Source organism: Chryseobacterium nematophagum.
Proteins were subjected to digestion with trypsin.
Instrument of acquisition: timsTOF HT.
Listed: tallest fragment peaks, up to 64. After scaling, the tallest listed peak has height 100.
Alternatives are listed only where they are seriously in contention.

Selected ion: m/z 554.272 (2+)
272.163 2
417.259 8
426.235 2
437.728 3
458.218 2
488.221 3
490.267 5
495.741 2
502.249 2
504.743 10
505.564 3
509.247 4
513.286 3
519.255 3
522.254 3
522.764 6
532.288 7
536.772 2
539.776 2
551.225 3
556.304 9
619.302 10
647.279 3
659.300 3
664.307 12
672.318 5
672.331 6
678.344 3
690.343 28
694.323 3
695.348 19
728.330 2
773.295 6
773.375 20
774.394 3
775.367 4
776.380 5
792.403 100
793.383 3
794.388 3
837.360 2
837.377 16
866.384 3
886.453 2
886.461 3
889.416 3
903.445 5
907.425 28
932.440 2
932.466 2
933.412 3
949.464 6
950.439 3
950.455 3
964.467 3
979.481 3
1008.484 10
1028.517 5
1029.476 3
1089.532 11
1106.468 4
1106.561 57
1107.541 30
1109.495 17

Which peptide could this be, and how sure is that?
VTDPYDRNK 0.90

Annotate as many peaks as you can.
417.259 y3, 495.741 y8-H2O(2+), 504.743 y8(2+), 532.288 y4, 695.348 y5, 774.394 y6-H2O, 775.367 y6-NH3, 792.403 y6, 889.416 y7-H2O, 907.425 y7, 1008.484 y8, 1107.541 parent
Probable co-eluting peptide: SALM[Oxidation]AESQQK, charge 2, m/z 554.77; its peaks: 272.163 b3, 490.267 y4, 690.343 y6, 837.377 y7